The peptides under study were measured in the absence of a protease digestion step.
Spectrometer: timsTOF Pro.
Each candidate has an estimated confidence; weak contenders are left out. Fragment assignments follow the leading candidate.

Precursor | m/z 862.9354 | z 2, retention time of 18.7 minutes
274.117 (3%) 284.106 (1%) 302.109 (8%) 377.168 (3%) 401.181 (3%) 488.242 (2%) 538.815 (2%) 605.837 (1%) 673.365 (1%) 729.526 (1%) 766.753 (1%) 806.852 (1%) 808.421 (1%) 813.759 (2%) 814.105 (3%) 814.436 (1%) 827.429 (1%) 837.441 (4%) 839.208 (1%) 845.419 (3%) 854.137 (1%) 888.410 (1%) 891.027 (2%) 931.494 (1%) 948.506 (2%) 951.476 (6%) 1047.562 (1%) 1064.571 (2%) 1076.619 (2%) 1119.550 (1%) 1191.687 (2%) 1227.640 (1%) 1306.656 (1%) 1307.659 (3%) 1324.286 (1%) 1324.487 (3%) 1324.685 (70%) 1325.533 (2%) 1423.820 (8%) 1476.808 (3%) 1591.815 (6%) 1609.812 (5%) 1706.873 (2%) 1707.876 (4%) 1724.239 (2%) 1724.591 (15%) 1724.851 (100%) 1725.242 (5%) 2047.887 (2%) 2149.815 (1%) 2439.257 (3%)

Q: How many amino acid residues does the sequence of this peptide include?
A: Peptide length = 14 residues.

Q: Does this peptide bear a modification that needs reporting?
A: No, nothing to report.

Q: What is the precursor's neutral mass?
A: 1723.856 Da. Working: subtract the proton mass 1.00728 from the m/z, then multiply by 2.

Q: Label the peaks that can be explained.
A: 377.168 = y3 +KDD; 837.441 = y7; 951.476 = y8 +N; 1064.571 = y9 +I; 1227.640 = y10 +Y; 1324.685 = y11 +P; 1609.812 = y13 +WV; 302.109 = b2 +DW; 401.181 = b3 +V; 888.410 = b7; 1476.808 = b12; 1591.815 = b13 +D; 488.242 = y4-NH3; 1047.562 = y9-NH3; 1306.656 = y11-H2O; 1307.659 = y11-NH3; 284.106 = b2-H2O; 274.117 = a2; 1724.851 = precursor; 673.365 = internal-PYINGK

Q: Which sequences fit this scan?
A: DWVPYINGKFKKDD
How sure: very strong

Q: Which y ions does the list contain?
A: y3, y7, y8, y9, y10, y11 and y13.

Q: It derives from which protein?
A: Cytochrome b-c1 complex subunit 10 (Uqcr11, Q9CPX8), residues 43 to 56.